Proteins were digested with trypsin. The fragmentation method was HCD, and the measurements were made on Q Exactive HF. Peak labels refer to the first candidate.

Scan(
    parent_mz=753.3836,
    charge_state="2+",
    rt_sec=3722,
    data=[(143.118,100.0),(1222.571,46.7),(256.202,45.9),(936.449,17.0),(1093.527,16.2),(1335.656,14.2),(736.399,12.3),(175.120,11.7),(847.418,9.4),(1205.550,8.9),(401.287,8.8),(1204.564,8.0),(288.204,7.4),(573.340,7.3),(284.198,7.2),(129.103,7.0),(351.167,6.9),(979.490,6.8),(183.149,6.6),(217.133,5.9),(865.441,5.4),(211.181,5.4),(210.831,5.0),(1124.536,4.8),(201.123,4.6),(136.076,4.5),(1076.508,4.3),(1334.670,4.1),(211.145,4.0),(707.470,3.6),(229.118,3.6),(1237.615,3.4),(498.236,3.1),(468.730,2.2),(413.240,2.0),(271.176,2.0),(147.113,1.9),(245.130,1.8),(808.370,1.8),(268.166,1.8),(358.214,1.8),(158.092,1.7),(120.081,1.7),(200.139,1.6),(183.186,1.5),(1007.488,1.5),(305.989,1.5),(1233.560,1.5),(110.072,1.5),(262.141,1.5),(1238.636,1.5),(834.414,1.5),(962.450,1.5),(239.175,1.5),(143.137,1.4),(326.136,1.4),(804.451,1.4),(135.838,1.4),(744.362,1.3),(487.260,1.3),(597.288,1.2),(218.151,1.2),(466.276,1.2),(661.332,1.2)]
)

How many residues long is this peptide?
Residues: 12.

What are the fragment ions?
175.120	y1
288.204	y2
401.287	y3
573.340	y5
736.399	y6
865.441	y7
979.490	y8
1093.527	y9
1222.571	y10
1335.656	y11
284.198	b2
413.240	b3
158.092	y1-NH3
271.176	y2-NH3
962.450	y8-NH3
1076.508	y9-NH3
1204.564	y10-H2O
1205.550	y10-NH3
143.118	a1
256.202	a2
201.123	DI-CO internal
229.118	DI internal
136.076	imm(Y)

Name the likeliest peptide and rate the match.
1. [Carbamidomethyl]-IIENNEYGDIIR	fairly high

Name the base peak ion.
The peak at m/z 143.118 is assigned to a1, which represents the first residue (I), charge 1+, minus CO.

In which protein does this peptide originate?
Uridine kinase (CD630_05570, Q189A1), residues 256 to 267.